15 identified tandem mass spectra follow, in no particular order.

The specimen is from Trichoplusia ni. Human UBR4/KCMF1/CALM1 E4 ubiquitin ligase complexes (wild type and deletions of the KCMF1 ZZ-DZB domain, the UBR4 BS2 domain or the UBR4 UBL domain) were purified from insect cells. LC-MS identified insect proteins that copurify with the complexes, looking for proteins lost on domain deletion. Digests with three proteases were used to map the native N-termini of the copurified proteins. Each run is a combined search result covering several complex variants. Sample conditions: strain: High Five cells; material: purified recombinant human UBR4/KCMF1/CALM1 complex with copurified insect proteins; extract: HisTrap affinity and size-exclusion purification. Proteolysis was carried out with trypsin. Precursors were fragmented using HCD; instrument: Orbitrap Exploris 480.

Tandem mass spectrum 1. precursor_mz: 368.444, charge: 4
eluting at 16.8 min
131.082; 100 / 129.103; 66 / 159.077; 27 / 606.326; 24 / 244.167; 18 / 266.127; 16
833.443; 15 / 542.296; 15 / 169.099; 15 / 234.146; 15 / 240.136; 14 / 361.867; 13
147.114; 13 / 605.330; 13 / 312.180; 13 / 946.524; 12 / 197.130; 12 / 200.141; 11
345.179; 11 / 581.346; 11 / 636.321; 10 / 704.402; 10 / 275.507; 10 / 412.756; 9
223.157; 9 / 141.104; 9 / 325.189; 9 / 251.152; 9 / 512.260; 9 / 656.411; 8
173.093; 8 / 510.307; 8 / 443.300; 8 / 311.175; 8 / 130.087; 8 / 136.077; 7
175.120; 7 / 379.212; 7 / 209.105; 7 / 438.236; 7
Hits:
#1 SATGAHIEVDKQSK: 0.99
Monoisotopic mass: 1469.7474 Da
Residues the ladder does not order: S1-A2, G4-A5, D10-Q12
Assigned peaks: 129.103 y(1)-H2O, 130.087 y(1)-NH3, 131.082 a(2), 147.114 y(1), 159.077 b(2), 173.093 y(3)-NH3²⁺, 209.105 int. AH, 223.157 int. HI-CO, 234.146 y(2), 251.152 int. HI, 266.127 int. GAH, 345.179 y(3)-NH3, 361.867 y(9)³⁺, 379.212 int. GAHI, 438.236 y(12)³⁺, 542.296 y(9)²⁺, 605.330 y(5), 606.326 y(11)²⁺, 704.402 y(6), 833.443 y(7), 946.524 y(8)

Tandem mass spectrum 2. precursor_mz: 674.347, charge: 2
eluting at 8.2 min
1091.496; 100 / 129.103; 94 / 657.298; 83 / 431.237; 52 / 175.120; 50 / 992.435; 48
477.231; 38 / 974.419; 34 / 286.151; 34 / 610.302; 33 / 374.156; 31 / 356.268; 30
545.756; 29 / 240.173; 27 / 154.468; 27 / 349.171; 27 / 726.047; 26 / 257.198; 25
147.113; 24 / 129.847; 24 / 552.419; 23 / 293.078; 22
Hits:
#1 KKVENNSAGASDK: 0.99
Monoisotopic mass: 1346.6790 Da
Residues the ladder does not order: E4-A8, G9-A10, S11-D12
Assigned peaks: 129.103 y(1)-H2O, 147.113 y(1), 240.173 b(2)-NH3, 257.198 b(2), 349.171 y(3), 356.268 b(3), 477.231 y(5), 610.302 y(12)²⁺, 974.419 y(10)-H2O, 992.435 y(10), 1091.496 y(11)

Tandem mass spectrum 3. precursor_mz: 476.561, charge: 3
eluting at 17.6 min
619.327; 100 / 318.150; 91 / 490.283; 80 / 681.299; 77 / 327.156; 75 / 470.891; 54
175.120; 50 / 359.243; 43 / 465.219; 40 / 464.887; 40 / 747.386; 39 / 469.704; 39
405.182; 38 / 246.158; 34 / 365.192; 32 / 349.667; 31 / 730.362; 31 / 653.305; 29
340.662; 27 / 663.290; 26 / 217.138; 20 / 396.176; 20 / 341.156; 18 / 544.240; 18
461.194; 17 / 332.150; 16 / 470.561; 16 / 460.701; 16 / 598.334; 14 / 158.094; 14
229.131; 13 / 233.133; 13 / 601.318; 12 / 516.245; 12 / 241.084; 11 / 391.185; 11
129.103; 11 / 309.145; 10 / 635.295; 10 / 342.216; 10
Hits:
#1 EEREHQEMLAR: 0.99
Monoisotopic mass: 1426.6623 Da
Residues the ladder does not order: E1-E4
Assigned peaks: 158.094 y(1)-NH3, 175.120 y(1), 229.131 y(2)-NH3, 241.084 b(2)-H2O, 246.158 y(2), 332.150 b(5)-H2O²⁺, 341.156 b(5)²⁺, 342.216 y(3)-NH3, 359.243 y(3), 365.192 y(6)-H2O²⁺, 396.176 b(6)-H2O²⁺, 405.182 b(6)²⁺, 460.701 b(7)-H2O²⁺, 461.194 b(7)-NH3²⁺, 469.704 b(7)²⁺, 470.561 prec-H2O³⁺, 470.891 prec-NH3³⁺, 490.283 y(4), 516.245 a(4), 544.240 b(4), 601.318 y(5)-H2O, 619.327 y(5), 653.305 a(5), 663.290 b(5)-H2O, 681.299 b(5), 730.362 y(6)-NH3, 747.386 y(6)

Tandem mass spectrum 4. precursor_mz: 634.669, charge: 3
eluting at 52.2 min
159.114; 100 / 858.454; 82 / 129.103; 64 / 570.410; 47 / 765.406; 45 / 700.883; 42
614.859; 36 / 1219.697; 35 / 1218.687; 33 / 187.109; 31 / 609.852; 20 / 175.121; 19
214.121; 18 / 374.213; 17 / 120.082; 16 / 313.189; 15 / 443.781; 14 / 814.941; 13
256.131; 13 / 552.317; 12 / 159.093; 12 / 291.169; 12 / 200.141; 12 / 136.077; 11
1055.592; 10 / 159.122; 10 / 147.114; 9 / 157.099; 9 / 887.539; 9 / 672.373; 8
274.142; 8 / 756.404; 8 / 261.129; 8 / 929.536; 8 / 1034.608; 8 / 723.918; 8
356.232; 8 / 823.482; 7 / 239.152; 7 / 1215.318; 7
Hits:
#1 SVSVEGDGVADVETLLRR: 0.90
Monoisotopic mass: 1900.9854 Da
Residues the ladder does not order: S1-V2, G8-D11, V12-R17
Assigned peaks: 129.103 int. GV-CO, 157.099 int. GV, 159.114 a(2), 175.121 y(1), 187.109 b(2), 256.131 b(3)-H2O, 274.142 b(3), 443.781 y(7)²⁺, 614.859 y(11)²⁺, 672.373 y(12)²⁺, 700.883 y(13)²⁺, 756.404 y(14)-H2O²⁺, 765.406 y(14)²⁺, 814.941 y(15)²⁺, 858.454 y(16)²⁺, 1055.592 y(9)-NH3

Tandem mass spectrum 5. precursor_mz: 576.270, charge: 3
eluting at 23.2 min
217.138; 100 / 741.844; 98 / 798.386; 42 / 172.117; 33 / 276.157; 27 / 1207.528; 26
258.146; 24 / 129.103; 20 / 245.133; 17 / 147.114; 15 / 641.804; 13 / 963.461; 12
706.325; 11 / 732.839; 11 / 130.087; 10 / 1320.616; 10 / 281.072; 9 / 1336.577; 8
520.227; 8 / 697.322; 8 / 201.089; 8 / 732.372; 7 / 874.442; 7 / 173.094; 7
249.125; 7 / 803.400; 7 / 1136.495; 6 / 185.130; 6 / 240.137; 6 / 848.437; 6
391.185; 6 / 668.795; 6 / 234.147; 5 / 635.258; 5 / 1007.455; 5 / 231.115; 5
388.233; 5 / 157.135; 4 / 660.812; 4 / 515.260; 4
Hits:
#1 MLAEAERYKDEDEK: 0.99
Monoisotopic mass: 1725.7880 Da
Residues the ladder does not order: A5-K9
Assigned peaks: 129.103 y(1)-H2O, 130.087 y(1)-NH3, 147.114 y(1), 157.135 int. LA-CO, 173.094 int. AE-CO, 185.130 int. LA, 201.089 int. AE, 217.138 a(2), 245.133 b(2), 258.146 y(2)-H2O, 276.157 y(2), 391.185 y(3), 520.227 y(4), 635.258 y(5), 641.804 y(10)²⁺, 697.322 y(11)-H2O²⁺, 706.325 y(11)²⁺, 732.839 y(12)-H2O²⁺, 741.844 y(12)²⁺, 798.386 y(13)²⁺

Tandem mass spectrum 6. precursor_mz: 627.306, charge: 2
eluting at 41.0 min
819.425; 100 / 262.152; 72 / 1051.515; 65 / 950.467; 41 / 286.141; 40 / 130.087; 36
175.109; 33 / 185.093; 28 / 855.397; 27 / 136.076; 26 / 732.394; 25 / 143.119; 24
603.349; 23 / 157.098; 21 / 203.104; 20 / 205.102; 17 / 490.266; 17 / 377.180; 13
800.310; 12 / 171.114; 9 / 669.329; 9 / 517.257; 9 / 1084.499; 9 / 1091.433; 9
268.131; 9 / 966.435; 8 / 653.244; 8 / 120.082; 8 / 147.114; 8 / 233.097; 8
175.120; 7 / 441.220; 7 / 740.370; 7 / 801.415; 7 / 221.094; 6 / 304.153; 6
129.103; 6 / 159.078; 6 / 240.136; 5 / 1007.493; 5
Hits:
#1 TTTMSEILDSR: 0.99
Monoisotopic mass: 1252.5969 Da
Residues the ladder does not order: none
Assigned peaks: 175.109 a(2), 175.120 y(1), 185.093 b(2)-H2O, 203.104 b(2), 205.102 int. TM-CO, 233.097 int. TM, 262.152 y(2), 286.141 b(3)-H2O, 304.153 b(3), 377.180 y(3), 490.266 y(4), 517.257 y(9)-H2O²⁺, 603.349 y(5), 732.394 y(6), 801.415 y(7)-H2O, 819.425 y(7), 950.467 y(8), 1051.515 y(9)

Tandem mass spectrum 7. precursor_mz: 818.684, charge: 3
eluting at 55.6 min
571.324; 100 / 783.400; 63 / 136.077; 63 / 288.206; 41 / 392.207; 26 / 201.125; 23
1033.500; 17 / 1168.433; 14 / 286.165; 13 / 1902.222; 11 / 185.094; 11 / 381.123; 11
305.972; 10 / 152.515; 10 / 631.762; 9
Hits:
#1 SLLGYMC(cam)GYC(cam)DTSYPDPADLR: 0.90
Monoisotopic mass: 2453.0338 Da
Residues the ladder does not order: S1-L2, L3-T12, S13-Y14, P15-D16, P17-D19, L20-R21
Assigned peaks: 136.077 imm(Y), 201.125 b(2), 286.165 y(5)²⁺, 288.206 y(2), 381.123 int. C(cam)GY, 392.207 y(7)²⁺, 571.324 y(5), 783.400 y(7), 1033.500 y(9)

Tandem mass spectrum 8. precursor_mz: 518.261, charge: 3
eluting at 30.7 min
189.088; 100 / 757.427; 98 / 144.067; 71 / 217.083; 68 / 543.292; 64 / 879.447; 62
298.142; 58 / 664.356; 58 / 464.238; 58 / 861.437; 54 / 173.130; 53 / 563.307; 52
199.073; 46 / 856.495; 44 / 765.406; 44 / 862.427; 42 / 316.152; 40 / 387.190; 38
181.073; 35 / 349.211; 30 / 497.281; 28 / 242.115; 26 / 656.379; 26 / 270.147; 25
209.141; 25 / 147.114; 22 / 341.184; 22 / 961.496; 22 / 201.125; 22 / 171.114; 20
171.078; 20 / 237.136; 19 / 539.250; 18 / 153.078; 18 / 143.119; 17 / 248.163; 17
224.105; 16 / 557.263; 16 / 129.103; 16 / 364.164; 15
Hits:
#1 DTVASTVNTTVDTTK: 0.99
Monoisotopic mass: 1551.7628 Da
Residues the ladder does not order: D1-T2, S5-V7
Assigned peaks: 129.103 y(1)-H2O, 143.119 int. VA-CO, 147.114 y(1), 171.114 int. VA, 173.130 int. TV-CO, 189.088 a(2), 199.073 b(2)-H2O, 201.125 int. TV, 217.083 b(2), 248.163 y(2), 298.142 b(3)-H2O, 316.152 b(3), 349.211 y(3), 387.190 b(4), 464.238 y(4), 557.263 b(6)-H2O, 563.307 y(5), 664.356 y(6), 765.406 y(7), 861.437 y(8)-H2O, 862.427 y(8)-NH3, 879.447 y(8), 961.496 y(9)-NH3

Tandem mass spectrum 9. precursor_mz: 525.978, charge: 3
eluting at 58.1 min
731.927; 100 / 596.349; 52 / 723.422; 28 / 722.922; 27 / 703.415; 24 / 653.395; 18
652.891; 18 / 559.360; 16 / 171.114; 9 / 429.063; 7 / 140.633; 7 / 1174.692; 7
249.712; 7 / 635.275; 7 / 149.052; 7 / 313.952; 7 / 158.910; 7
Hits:
#1 IGTIFTRVEGLLTR: 0.90
Monoisotopic mass: 1574.9144 Da
Residues the ladder does not order: F5-E9, G10-R14
Assigned peaks: 171.114 b(2), 559.360 y(5), 596.349 y(10)²⁺, 652.891 y(11)²⁺, 653.395 y(11)²⁺ M+1, 703.415 y(12)²⁺, 722.922 y(13)-H2O²⁺, 723.422 y(13)-H2O²⁺ M+1, 731.927 y(13)²⁺

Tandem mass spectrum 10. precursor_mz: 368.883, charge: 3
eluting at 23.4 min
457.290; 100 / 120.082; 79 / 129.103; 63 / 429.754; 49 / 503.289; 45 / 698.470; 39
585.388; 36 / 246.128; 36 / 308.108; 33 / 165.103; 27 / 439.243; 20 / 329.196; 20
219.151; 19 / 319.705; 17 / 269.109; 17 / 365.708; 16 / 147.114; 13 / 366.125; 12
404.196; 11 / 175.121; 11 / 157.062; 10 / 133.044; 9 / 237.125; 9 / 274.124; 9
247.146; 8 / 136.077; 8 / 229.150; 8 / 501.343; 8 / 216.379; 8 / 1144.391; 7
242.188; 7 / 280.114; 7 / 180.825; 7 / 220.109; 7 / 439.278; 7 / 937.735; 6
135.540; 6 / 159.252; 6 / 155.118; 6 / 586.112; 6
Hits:
#1 VFC(cam)LKPGRK: 0.99
Monoisotopic mass: 1103.6274 Da
Residues the ladder does not order: P6-R8
Assigned peaks: 120.082 imm(F), 129.103 y(1)-H2O, 133.044 imm(C(cam)), 147.114 y(1), 219.151 a(2), 229.150 y(4)²⁺, 242.188 int. LK, 246.128 int. C(cam)L-CO, 247.146 b(2), 274.124 int. C(cam)L, 280.114 int. FC(cam)-CO, 308.108 int. FC(cam), 429.754 y(7)²⁺, 439.278 y(4)-H2O, 457.290 y(4), 503.289 y(8)²⁺, 585.388 y(5), 698.470 y(6)

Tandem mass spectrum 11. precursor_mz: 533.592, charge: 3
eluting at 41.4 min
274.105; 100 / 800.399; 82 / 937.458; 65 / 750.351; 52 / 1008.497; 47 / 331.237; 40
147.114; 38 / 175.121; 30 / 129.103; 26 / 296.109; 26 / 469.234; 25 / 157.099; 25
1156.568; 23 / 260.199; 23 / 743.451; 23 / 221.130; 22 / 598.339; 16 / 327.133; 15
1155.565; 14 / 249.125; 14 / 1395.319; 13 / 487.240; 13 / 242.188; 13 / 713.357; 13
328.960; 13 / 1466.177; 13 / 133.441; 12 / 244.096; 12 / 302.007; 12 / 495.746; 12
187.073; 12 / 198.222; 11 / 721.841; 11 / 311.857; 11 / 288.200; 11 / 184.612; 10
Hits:
#1 VGGETFAHSDFLYR: 0.99
Monoisotopic mass: 1597.7525 Da
Residues the ladder does not order: G3-T5, F11-Y13
Assigned peaks: 129.103 a(2), 157.099 b(2), 175.121 y(1), 187.073 int. GE, 221.130 int. TF-CO, 244.096 int. GGE, 249.125 int. TF, 469.234 y(7)²⁺, 495.746 y(8)-H2O²⁺, 598.339 y(4), 713.357 y(5), 721.841 y(12)²⁺, 750.351 y(13)²⁺, 800.399 y(6), 937.458 y(7), 1008.497 y(8), 1155.565 y(9)

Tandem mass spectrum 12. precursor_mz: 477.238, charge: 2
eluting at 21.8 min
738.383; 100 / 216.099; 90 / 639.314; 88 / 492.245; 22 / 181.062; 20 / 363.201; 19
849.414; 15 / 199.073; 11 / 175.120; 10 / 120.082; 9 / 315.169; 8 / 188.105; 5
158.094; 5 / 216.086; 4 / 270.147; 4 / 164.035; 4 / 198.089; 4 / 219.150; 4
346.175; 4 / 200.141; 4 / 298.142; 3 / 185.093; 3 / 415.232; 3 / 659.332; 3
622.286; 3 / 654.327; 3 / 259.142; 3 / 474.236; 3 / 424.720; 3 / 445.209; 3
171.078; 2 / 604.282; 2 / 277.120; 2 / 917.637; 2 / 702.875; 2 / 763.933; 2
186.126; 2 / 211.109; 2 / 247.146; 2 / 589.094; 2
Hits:
#1 SQVFESTR: 0.99
Monoisotopic mass: 952.4614 Da
Residues the ladder does not order: S1-Q2, S6-T7
Assigned peaks: 120.082 imm(F), 158.094 y(1)-NH3, 175.120 y(1), 188.105 a(2), 198.089 b(2)-H2O, 199.073 b(2)-NH3, 216.099 b(2), 219.150 int. VF-CO, 247.146 int. VF, 259.142 y(2)-NH3, 277.120 int. FE, 298.142 b(3)-NH3, 315.169 b(3), 346.175 y(3)-NH3, 363.201 y(3), 424.720 y(7)-H2O²⁺, 445.209 b(4)-NH3, 474.236 y(4)-H2O, 492.245 y(4), 622.286 y(5)-NH3, 639.314 y(5), 738.383 y(6), 849.414 y(7)-NH3

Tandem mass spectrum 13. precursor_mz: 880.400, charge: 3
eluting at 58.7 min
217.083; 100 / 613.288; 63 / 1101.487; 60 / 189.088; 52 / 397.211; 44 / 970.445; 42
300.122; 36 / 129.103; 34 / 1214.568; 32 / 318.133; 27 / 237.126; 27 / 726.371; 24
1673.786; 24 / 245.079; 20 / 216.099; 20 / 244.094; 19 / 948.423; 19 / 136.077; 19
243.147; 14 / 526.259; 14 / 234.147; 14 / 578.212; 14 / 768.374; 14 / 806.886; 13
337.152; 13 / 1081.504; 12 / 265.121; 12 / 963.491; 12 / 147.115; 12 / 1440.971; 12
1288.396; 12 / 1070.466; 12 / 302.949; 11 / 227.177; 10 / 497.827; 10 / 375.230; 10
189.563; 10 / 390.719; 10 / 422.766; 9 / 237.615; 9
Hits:
#1 SETYNENKPFSQLMDEISEYSK: 0.99
Monoisotopic mass: 2638.1745 Da
Residues the ladder does not order: S1-E2, Y4-K8, P9-Q12, D15-E16
Assigned peaks: 129.103 y(1)-H2O, 136.077 imm(Y), 147.115 y(1), 189.088 a(2), 216.099 int. SQ, 217.083 b(2), 234.147 y(2), 237.126 int. TY-CO, 243.147 int. NK, 244.094 int. NE, 245.079 int. DE, 265.121 int. TY, 300.122 b(3)-H2O, 318.133 b(3), 397.211 y(3), 526.259 y(4), 578.212 b(5)-NH3, 613.288 y(5), 726.371 y(6), 948.423 b(8)-H2O, 970.445 y(8), 1101.487 y(9), 1214.568 y(10), 1673.786 y(14)

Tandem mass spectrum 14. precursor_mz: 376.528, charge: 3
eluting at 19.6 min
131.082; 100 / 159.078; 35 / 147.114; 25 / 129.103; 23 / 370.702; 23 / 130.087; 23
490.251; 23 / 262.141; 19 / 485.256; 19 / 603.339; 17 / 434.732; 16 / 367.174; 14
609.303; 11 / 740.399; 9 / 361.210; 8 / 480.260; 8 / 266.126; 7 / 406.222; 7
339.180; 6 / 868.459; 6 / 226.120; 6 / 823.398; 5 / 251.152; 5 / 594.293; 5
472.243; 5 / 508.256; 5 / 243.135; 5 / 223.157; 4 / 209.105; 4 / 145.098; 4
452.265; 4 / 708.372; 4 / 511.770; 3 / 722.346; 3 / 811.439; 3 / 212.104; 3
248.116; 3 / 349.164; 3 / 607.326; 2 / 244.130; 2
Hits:
#1 SATGAHIEVDK: 0.99
Monoisotopic mass: 1126.5619 Da
Residues the ladder does not order: S1-A2
Assigned peaks: 129.103 y(1)-H2O, 130.087 y(1)-NH3, 131.082 a(2), 147.114 y(1), 159.078 b(2), 209.105 int. AH, 223.157 int. HI-CO, 243.135 int. IE, 244.130 y(2)-H2O, 251.152 int. HI, 262.141 y(2), 266.126 int. GAH, 361.210 y(3), 367.174 int. TGAH, 370.702 y(6)²⁺, 406.222 y(7)²⁺, 434.732 y(8)²⁺, 472.243 y(4)-H2O, 485.256 y(9)²⁺, 490.251 y(4), 511.770 y(10)-H2O²⁺, 603.339 y(5), 740.399 y(6), 811.439 y(7), 868.459 y(8)

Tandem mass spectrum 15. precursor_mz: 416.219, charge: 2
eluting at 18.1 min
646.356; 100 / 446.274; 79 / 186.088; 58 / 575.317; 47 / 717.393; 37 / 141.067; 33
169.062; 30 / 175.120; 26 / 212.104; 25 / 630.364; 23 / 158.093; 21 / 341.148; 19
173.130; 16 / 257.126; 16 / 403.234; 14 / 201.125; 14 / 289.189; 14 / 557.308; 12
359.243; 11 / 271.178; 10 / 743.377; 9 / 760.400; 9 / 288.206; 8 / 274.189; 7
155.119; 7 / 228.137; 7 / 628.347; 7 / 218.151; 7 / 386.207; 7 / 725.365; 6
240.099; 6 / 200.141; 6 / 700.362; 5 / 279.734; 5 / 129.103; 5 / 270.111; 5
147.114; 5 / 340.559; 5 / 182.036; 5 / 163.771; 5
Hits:
#1 ANAESALR: 0.99
Monoisotopic mass: 830.4246 Da
Residues the ladder does not order: none
Assigned peaks: 158.093 a(2), 169.062 b(2)-NH3, 175.120 y(1), 186.088 b(2), 240.099 b(3)-NH3, 257.126 b(3), 271.178 y(2)-NH3, 288.206 y(2), 359.243 y(3), 446.274 y(4), 557.308 y(5)-H2O, 575.317 y(5), 628.347 y(6)-H2O, 646.356 y(6), 743.377 y(7)-NH3, 760.400 y(7)